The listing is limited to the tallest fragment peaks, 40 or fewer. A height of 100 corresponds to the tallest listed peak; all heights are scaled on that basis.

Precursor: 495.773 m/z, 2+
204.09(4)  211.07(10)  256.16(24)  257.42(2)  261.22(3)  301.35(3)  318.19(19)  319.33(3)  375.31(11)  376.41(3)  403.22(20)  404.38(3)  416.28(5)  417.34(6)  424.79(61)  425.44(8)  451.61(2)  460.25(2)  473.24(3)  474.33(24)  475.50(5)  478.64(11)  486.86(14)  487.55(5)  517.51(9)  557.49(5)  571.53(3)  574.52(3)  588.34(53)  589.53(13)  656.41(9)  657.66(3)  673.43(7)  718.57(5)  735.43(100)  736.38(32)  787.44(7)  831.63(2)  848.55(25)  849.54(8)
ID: AAIFNGVNGK
Probability correct: 99%
Mods: none; Molecular formula: C44H71N13O13; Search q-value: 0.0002; Species: Myxococcus xanthus; Measured neutral mass: 989.531 Da
Matched peaks: y2+ 204.09 | b3+ 256.16 | y3+ 318.19 | a4+ 375.31 | b4+ 403.22 | b4+ 13C 404.38 | y4+ 417.34 | y8++ 424.79 | y9++ 460.25 | y5+ 474.33 | y5+ 13C 475.50 | p-H2O++ 486.86 | y6+ 588.34 | y6+ 13C 589.53 | b7-NH3+ 656.41 | b7+ 673.43 | y7+ 735.43 | y7+ 13C 736.38 | b8+ 787.44 | y8+ 848.55 | y8+ 13C 849.54

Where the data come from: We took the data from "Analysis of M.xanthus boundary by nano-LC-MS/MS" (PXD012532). Organism(s): Myxococcus xanthus DK 1622. The sample: strain: DK1622; material: colony cells from interaction zone; medium: CTT agar (1.5%); pairing: wild type with wild type (non-boundary); genotype: wild type. Enzyme: trypsin. Acquisition: CID on LTQ Orbitrap Velos. The fragment scans are low resolution (about ±0.5 m/z).